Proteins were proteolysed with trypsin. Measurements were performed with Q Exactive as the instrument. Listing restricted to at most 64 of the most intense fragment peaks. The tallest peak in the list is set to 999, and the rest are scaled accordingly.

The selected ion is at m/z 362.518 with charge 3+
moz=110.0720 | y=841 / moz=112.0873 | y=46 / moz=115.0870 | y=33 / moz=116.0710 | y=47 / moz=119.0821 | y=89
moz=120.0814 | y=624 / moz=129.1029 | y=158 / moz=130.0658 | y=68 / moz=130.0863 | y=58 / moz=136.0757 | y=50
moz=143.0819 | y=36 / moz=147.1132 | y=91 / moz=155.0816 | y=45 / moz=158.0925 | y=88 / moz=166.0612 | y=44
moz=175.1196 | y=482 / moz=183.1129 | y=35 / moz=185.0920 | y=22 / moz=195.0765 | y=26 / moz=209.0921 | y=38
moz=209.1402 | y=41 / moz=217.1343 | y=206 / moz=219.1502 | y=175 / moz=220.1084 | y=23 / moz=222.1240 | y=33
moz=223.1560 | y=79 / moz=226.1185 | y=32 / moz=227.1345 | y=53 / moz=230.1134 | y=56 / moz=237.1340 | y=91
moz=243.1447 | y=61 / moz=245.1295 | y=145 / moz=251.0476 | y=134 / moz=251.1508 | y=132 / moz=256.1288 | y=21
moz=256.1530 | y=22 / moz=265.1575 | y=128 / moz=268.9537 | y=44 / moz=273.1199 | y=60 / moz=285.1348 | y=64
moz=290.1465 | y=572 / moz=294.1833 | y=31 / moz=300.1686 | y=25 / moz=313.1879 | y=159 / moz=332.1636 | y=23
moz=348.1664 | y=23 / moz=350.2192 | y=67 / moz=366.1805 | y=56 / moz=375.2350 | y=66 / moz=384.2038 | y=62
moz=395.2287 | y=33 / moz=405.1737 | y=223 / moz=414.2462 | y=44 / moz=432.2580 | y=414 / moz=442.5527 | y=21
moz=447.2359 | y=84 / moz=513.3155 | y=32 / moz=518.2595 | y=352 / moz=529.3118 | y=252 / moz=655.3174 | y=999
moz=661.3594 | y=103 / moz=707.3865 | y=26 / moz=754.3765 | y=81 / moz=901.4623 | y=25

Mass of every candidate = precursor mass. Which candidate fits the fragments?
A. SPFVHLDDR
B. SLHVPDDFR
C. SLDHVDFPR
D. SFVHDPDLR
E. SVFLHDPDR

A, sequence SPFVHLDDR. Tally of matched b and y ions: 9 for A, 1 for B, 1 for C, 1 for D and 2 for E.

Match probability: 99%
Explained peaks: y1+ (175.1196), y2+ (290.1465), y3+ (405.1737), y4+ (518.2595), y5+ (655.3174), y6+ (754.3765), y7+ (901.4623), b2+ (185.0920), b3+ (332.1636), y1-NH3+ (158.0925), y2-NH3+ (273.1199), int. VH-CO (209.1402), int. PF-CO (217.1343), int. HL-CO (223.1560), int. VH (237.1340), int. PF (245.1295), int. HL (251.1508), int. VHL (350.2192), int. HLD (366.1805), int. FVH (384.2038), imm. H (110.0720), imm. R-NH3 (112.0873), imm. F (120.0814)